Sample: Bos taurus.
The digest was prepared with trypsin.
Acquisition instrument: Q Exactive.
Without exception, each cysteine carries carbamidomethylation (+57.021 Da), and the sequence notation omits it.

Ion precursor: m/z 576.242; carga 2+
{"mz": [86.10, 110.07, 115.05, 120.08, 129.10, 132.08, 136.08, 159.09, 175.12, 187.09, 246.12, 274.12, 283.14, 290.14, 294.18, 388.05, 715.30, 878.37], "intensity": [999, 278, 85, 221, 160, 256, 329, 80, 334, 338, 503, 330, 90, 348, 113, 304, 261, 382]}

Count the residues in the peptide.
It has 8 residues.

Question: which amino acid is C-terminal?
Arginine, i.e. R.

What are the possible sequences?
SWYFYDDR (99%)

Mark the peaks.
175.12 (y1), 290.14 (y2), 715.30 (y5), 878.37 (y6), 274.12 (b2), 246.12 (a2), 120.08 (imm F), 136.08 (imm Y), 159.09 (imm W)

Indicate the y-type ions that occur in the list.
y1, y2, y5 and y6.

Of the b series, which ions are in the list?
b2.